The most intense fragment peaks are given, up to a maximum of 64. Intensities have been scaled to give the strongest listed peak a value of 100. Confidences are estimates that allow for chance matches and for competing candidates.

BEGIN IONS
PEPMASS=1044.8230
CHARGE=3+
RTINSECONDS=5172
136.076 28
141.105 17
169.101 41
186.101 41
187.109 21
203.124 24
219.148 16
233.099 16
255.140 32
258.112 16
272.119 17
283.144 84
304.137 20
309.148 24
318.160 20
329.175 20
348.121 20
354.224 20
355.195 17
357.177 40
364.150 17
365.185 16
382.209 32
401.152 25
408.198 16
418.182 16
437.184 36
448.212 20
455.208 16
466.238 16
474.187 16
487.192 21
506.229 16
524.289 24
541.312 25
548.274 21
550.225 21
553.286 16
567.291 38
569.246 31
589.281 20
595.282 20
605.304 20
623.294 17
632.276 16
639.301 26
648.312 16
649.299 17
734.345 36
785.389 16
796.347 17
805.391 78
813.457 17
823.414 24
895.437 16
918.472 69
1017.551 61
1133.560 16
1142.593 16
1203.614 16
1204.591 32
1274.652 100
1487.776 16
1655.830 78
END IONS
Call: ANYSMVFDSYAEVPANVAADVIAERNGTAS (90%)
Mods: none | Molecular formula: C135H206N36O48S | Calculated monoisotopic mass: 3131.4506 Da | Error: -1.1 ppm | Explained intensity: 38% | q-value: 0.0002 | From protein: Elongation factor G (fusA, Q8NT19) | Residues whose order the peaks leave open: A1-V13, P14-A15, N16-V17, A19-D20, R25-S30
Labelled peaks:
immonium Y: 136.076
AAD internal: 258.112
PAN internal: 283.144
b_4-H2O: 418.182
PANVAA internal: 524.289
y_6: 605.304
y_7: 734.345
b_7-NH3: 796.347
y_8: 805.391
y_9: 918.472
y_10: 1017.551
y_12: 1203.614
y_13: 1274.652
y_15: 1487.776
y_17: 1655.830

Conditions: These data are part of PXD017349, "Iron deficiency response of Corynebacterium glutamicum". The origin of the sample is Corynebacterium glutamicum ATCC 13032. The study examines how the soil bacterium Corynebacterium glutamicum adjusts its proteome to iron limitation during growth in glucose minimal medium. Wild-type cells were grown with regular (36 µM) or low (1 µM) iron in biological triplicates, with technical replicates, and harvested in late exponential phase. They were analysed by shotgun nanoLC-MS/MS and SWATH-MS quantification. The sample: strain: ATCC 13032; genotype: wild type; material: cells; medium: glucose minimal medium; time: late exponential phase; treatment: regular iron; dose: 36 µM iron. Proteolysis: trypsin. Instrument for these spectra: TripleTOF 6600.